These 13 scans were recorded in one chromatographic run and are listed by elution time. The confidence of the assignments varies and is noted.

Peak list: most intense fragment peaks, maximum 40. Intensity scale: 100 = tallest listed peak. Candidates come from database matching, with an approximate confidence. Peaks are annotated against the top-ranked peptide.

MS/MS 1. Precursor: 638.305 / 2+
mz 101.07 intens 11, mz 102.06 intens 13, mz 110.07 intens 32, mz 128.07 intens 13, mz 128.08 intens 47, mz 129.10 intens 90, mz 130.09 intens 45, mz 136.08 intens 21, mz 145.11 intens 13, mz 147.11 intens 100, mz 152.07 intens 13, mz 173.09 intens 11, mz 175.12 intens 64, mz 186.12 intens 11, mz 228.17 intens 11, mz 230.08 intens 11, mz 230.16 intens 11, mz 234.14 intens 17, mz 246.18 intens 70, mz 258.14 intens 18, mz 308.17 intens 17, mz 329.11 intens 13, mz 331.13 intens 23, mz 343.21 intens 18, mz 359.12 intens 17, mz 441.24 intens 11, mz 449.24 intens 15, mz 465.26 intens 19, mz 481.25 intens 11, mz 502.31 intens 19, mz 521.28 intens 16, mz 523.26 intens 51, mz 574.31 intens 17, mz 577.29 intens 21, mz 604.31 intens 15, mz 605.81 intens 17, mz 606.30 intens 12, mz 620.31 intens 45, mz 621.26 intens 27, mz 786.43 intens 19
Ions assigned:
101.07,Q immonium
102.06,E immonium
110.07,H immonium
129.10,y1-H2O
130.09,y1-NH3
147.11,y1
173.09,a2
258.14,y2-NH3
449.24,y4
605.81,p-CH4SO++
Proposed peptides: {"AEEHM[Oxidation]IVSSQK at M+1": "45%"}
Measured neutral mass: 1274.595 Da (M+1 peak)

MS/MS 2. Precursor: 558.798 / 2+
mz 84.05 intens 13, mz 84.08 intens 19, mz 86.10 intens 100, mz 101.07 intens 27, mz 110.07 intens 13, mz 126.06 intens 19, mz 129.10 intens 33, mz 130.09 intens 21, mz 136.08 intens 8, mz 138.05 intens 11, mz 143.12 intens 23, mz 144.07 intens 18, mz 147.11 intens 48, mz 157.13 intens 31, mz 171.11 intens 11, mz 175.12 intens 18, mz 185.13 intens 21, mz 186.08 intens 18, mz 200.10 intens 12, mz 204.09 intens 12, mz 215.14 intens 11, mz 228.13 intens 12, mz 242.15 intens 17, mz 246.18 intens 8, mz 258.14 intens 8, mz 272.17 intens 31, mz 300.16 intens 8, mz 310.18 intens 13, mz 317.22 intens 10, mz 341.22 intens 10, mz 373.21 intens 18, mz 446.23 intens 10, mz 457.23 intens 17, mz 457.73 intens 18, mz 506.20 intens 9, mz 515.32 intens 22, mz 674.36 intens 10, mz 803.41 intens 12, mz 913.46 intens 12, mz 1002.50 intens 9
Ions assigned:
84.05,E-H2O immonium
84.08,K-NH3 immonium
86.10,L/I immonium
101.07,Q immonium
110.07,H immonium
129.10,y1-H2O
130.09,y1-NH3
136.08,Y immonium
147.11,y1
157.13,a2
185.13,b2
200.10,internal AQ
310.18,y2
457.23,y8-H2O++
457.73,y8-NH3++
674.36,y6
803.41,y7
913.46,y8-H2O
1002.50,y9
Proposed peptides: {"IAQEAGHVYK at M+1": "99%"}
Modifications: none; Calculated monoisotopic mass: 1114.5771 Da; Bond coverage: 6 of 9; From protein: t-SNARE coiled-coil homology domain-containing protein (syx-18, O76413); Measured neutral mass: 1115.581 Da (M+1 peak)

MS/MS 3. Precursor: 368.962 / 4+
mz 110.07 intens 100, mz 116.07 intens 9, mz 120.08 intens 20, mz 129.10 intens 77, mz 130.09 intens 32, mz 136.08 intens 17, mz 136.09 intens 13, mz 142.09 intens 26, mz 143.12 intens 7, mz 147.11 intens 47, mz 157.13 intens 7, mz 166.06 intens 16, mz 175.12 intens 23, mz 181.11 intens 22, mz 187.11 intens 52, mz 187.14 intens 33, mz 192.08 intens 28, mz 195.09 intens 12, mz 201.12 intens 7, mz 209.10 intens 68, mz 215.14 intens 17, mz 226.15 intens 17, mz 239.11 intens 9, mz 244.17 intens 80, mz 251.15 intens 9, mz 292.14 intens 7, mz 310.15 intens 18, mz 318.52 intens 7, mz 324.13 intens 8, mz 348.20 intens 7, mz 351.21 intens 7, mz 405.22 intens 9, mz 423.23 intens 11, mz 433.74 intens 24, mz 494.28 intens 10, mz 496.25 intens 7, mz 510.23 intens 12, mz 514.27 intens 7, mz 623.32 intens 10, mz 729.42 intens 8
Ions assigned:
110.07,H immonium
129.10,y1-H2O
130.09,y1-NH3
147.11,y1
181.11,a2
187.14,internal TL-CO
195.09,internal HG
209.10,b2
215.14,internal TL
226.15,y2-H2O
239.11,internal HT
244.17,y2
251.15,internal LH
292.14,b3-H2O
310.15,b3
324.13,internal HGE
405.22,b4-H2O
423.23,b4
433.74,y7++
494.28,b5
510.23,internal HGEK[Carboxymethyl]
729.42,y6
Proposed peptides: {"AHTLALHGEK[Carboxymethyl]LPK": "70%"}
Measured neutral mass: 1471.819 Da

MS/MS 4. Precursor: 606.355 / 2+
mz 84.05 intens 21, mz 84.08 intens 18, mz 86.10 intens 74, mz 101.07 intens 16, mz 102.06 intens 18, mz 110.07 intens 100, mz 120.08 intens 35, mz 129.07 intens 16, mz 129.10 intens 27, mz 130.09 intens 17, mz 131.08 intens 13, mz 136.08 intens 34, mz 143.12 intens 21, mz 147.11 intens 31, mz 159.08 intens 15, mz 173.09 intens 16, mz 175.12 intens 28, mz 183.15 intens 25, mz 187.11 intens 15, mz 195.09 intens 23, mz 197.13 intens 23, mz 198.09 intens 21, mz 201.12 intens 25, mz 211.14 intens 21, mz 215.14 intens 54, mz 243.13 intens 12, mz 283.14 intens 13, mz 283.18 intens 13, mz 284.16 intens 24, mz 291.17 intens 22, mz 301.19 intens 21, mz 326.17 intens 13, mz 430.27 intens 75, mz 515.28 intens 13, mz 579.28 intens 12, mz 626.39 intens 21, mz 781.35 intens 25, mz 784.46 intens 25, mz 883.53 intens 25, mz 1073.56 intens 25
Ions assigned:
84.08,K-NH3 immonium
86.10,L/I immonium
129.10,y1-H2O
130.09,y1-NH3
131.08,a2
147.11,y1
159.08,b2
198.09,b3-H2O
430.27,y3
515.28,b6
626.39,y5
784.46,y7
883.53,y8
Proposed peptides: {"GTGIVSAPVPK[Carboxymethyl]K": "75%"}
Measured neutral mass: 1210.695 Da

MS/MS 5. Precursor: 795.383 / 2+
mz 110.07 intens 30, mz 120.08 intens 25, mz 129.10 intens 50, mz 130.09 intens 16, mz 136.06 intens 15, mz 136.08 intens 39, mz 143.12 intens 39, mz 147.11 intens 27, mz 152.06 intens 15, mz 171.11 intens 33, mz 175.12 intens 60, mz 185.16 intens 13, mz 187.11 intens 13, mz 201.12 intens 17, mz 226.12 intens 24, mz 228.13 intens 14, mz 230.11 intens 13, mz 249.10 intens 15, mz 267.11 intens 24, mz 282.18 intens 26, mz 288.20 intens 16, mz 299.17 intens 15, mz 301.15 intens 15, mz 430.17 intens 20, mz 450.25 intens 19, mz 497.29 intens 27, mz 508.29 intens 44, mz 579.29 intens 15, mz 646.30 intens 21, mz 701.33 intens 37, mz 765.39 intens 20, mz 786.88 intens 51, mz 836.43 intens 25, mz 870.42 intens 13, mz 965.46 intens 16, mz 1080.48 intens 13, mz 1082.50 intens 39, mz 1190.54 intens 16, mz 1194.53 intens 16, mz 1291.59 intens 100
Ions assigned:
120.08,F immonium
143.12,a2
171.11,b2
175.12,y1
187.11,internal SV
226.12,internal QP
228.13,internal VQ
299.17,b3
450.25,y4
579.29,y5
646.30,y12++
701.33,y13-H2O++
765.39,y7
786.88,p-NH3++
836.43,y8
965.46,y9
1080.48,y10
1194.53,y11
1291.59,y12
Proposed peptides: {"AVQPNDEASVEGFAR": "99%"}
Modifications: none; Calculated monoisotopic mass: 1588.7481 Da; Bond coverage: 10 of 14; From protein: Nuclear pore complex protein 15 (npp-15, P34343); Measured neutral mass: 1588.751 Da

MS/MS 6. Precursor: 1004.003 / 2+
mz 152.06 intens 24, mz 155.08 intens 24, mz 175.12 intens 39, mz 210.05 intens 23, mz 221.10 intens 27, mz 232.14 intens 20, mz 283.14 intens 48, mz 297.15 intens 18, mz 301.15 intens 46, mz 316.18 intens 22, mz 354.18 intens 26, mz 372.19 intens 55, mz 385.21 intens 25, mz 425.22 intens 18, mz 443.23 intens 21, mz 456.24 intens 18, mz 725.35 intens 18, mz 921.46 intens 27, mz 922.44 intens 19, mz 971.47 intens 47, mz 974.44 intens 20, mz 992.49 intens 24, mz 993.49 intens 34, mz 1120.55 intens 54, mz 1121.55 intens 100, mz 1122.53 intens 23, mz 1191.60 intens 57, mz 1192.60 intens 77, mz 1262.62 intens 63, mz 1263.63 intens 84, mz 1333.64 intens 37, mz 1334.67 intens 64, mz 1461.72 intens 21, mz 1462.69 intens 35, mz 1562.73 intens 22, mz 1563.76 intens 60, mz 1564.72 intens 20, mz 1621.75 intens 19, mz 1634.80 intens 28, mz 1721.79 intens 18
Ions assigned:
155.08,b2-H2O
175.12,y1
232.14,y2
283.14,b3-H2O
301.15,b3
354.18,b4-H2O
372.19,b4
425.22,b5-H2O
443.23,b5
725.35,b8-H2O
921.46,y8
992.49,y9
993.49,y9 iso1
1120.55,y11
1121.55,y11 iso1
1191.60,y12
1192.60,y12 iso1
1262.62,y13
1263.63,y13 iso1
1333.64,y14
1461.72,y15
Proposed peptides: {"ATQAATQAAAGAAFNQATQGR at M+2": "98%"}
Modifications: none; Calculated monoisotopic mass: 2003.9773 Da; Bond coverage: 12 of 20; From protein: Secretory carrier-associated membrane protein (scm-1, G5EED5); Measured neutral mass: 2005.991 Da (M+2 peak)

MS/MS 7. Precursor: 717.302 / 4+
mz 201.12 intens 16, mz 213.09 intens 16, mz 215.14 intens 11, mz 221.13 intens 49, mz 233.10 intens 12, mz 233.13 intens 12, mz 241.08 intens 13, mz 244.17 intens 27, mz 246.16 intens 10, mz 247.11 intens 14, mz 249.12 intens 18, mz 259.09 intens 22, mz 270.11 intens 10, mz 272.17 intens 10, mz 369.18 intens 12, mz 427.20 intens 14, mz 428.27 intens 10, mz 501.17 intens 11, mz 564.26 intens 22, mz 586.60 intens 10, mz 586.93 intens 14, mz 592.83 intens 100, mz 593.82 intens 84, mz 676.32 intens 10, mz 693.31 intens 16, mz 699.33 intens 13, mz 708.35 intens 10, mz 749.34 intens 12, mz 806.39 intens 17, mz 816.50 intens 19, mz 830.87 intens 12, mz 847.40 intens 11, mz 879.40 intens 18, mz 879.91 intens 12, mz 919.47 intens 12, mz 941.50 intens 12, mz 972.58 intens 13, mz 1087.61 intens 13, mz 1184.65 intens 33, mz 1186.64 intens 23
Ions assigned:
233.10,a2
427.20,y3
501.17,b4-H2O
564.26,y4
586.60,y14+++
586.93,y14+++ iso1
693.31,y5
749.34,y12++
806.39,y6
830.87,y13++
847.40,y14-CH4SO++
879.40,y14++
919.47,y7
Proposed peptides: {"EMEEVC[Carbamidomethyl]GGDTPYM[Oxidation]STNELLEHHDR at M+1": "90%"}
Modifications: carbamidomethylation on C6 and oxidation on M13; Calculated monoisotopic mass: 2864.1688 Da; Bond coverage: 8 of 23; From protein: GB1/RHD3-type G domain-containing protein (atln-1, Q9BMU4); Measured neutral mass: 2865.179 Da (M+1 peak)

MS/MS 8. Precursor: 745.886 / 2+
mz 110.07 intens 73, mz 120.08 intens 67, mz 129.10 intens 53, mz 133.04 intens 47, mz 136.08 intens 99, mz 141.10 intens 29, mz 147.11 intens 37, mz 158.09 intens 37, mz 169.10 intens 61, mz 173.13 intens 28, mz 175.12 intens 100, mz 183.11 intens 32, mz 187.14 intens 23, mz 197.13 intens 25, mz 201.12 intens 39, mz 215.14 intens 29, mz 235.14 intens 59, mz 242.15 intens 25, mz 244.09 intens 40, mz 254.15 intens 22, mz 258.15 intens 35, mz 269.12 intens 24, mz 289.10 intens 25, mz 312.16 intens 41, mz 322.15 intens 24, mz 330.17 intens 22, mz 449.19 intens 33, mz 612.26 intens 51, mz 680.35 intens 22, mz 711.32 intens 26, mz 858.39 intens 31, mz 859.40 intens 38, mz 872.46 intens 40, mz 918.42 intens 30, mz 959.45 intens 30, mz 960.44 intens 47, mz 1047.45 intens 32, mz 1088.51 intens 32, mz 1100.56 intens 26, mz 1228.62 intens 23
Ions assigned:
136.08,Y immonium
158.09,y1-NH3
175.12,y1
235.14,a2
858.39,b7-NH3
872.46,y8
1100.56,y10
1228.62,y11
Proposed peptides: {"YVQDIQQAAEGLR": "65%"}
Measured neutral mass: 1489.757 Da

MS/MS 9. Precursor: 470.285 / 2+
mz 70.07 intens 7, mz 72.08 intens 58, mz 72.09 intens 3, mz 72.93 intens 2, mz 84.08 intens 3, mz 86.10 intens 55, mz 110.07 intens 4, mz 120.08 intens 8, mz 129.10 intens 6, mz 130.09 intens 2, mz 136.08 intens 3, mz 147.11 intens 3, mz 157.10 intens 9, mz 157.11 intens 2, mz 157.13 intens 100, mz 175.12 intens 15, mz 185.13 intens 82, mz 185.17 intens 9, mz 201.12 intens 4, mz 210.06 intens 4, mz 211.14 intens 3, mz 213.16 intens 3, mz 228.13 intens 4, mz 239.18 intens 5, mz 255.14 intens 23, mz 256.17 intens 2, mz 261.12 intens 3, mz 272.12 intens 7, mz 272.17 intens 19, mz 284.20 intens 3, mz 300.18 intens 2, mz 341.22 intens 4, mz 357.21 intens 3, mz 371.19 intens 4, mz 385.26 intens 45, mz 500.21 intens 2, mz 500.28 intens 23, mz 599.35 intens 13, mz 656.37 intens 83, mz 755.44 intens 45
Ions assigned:
70.07,P immonium
72.08,V immonium
86.10,L/I immonium
129.10,internal VG-CO
157.10,internal VG
157.13,a2
175.12,y1
185.13,b2
185.17,internal LV-CO
211.14,internal IP
213.16,internal LV
255.14,y2-NH3
256.17,internal VGV
272.12,internal GVD
272.17,y2
284.20,b3
300.18,y5++
341.22,b4
371.19,internal VGVD
385.26,y3
500.28,y4
599.35,y5
656.37,y6
755.44,y7
Proposed peptides: {"ALVGVDIPR": "99%"}
Modifications: none; Calculated monoisotopic mass: 938.5549 Da; Bond coverage: 7 of 8; From protein: NADH-ubiquinone oxidoreductase 75 kDa subunit, mitochondrial (nuo-5, Q9N4Y8); Measured neutral mass: 938.555 Da

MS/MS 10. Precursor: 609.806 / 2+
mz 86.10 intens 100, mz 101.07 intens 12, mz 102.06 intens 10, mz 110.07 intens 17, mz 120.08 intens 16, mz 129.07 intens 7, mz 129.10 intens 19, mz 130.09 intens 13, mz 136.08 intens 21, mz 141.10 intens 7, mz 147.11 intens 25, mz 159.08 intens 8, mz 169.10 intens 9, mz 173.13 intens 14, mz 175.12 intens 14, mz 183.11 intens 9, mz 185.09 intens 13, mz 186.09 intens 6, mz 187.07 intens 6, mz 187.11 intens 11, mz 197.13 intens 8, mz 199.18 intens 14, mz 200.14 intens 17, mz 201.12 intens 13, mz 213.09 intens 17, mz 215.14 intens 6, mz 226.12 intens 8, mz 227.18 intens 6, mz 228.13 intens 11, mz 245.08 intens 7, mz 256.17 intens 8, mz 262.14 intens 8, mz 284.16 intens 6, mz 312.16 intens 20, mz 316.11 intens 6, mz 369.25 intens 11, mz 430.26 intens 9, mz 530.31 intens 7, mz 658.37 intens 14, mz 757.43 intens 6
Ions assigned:
86.10,L/I immonium
129.10,y1-H2O
130.09,y1-NH3
147.11,y1
185.09,a2
213.09,b2
262.14,y2
284.16,a3
312.16,b3
Proposed peptides: {"DPVIVSAGW[Dioxidation]DK": "35%"}
Measured neutral mass: 1217.597 Da

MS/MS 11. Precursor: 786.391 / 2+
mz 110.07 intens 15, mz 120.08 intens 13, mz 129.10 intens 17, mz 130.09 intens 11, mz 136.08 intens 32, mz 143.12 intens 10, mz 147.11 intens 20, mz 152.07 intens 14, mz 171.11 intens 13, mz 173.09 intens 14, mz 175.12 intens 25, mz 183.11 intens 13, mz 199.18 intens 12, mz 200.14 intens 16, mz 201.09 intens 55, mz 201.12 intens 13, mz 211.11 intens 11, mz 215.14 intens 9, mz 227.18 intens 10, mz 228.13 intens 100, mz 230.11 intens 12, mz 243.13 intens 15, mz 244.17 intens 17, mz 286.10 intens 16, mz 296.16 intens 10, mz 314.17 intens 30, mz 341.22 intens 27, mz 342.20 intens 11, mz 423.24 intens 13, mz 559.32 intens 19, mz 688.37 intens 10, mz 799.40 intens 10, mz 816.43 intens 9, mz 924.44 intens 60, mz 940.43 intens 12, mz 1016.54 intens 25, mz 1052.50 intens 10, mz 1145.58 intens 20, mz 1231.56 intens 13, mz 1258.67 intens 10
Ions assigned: no ion series assigned
Proposed peptides: unidentified
Measured neutral mass: 1570.767 Da

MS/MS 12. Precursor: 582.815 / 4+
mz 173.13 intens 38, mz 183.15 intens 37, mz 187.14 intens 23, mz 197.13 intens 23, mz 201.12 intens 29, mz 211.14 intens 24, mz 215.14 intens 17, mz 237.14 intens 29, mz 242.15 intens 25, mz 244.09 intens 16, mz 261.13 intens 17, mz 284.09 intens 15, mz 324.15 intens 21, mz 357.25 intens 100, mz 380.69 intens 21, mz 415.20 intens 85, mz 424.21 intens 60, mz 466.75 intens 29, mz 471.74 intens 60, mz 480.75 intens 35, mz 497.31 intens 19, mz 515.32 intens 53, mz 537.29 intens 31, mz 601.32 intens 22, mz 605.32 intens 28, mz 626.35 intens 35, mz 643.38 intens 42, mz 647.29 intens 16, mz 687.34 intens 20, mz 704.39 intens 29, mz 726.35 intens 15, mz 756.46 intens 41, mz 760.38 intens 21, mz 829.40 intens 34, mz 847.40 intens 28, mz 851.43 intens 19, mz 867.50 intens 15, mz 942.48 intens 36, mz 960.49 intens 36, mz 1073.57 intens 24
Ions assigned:
173.13,internal LS-CO
183.15,internal PI-CO
201.12,internal LS
211.14,internal PI
237.14,b2
242.15,internal LQ
244.09,internal QN[Deamidated]
324.15,b6++
357.25,y3
380.69,b7++
415.20,b8-H2O++
424.21,b8++
471.74,b9-H2O++
480.75,b9++
497.31,y5-H2O
515.32,y5
537.29,b10++
601.32,b11++
626.35,y6-NH3
643.38,y6
647.29,b6
687.34,b13++
756.46,y7
760.38,b7
829.40,b8-H2O
847.40,b8
867.50,y8-NH3
942.48,b9-H2O
960.49,b9
1073.57,b10
Proposed peptides: {"VHGSHELSILQN[Deamidated]GAQLQGTPIK": "95%"}
Modifications: deamidation on N12; Calculated monoisotopic mass: 2327.2234 Da; Bond coverage: 12 of 21; From protein: Calponin-homology (CH) domain-containing protein (fln-1, U4PBJ9); Measured neutral mass: 2327.231 Da

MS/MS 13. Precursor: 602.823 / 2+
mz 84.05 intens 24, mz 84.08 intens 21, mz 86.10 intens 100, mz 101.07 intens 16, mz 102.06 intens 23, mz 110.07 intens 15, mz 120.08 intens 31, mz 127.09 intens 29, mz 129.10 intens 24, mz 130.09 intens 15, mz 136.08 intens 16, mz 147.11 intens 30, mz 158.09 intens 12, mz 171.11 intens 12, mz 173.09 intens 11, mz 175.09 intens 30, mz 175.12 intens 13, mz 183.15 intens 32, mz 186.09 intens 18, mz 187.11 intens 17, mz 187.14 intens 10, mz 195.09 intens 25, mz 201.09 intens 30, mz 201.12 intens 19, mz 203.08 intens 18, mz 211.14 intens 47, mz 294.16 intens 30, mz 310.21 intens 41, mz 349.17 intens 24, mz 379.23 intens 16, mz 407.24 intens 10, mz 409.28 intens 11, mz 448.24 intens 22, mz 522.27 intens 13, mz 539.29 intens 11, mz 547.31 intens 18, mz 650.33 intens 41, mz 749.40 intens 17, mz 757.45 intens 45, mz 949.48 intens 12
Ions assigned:
84.05,E-H2O immonium
84.08,K-NH3 immonium
86.10,L/I immonium
102.06,E immonium
129.10,y1-H2O
130.09,y1-NH3
147.11,y1
175.09,a2
201.12,y2-NH3
203.08,b2
Proposed peptides: {"AMAEIDELIAK at M+1": "25%", "TLAERRESDK": "5%"}
More than one sequence is compatible with the scan.
Measured neutral mass: 1203.631 Da (M+1 peak)

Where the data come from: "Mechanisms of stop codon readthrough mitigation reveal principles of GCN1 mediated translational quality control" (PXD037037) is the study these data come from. Organisms in this study: Caenorhabditis elegans and Homo sapiens. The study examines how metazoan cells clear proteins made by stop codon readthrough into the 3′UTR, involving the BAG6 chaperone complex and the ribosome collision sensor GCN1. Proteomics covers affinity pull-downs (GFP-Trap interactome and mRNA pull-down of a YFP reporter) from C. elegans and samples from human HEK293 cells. The digesting enzyme was trypsin. Measured on Q Exactive HF (HCD).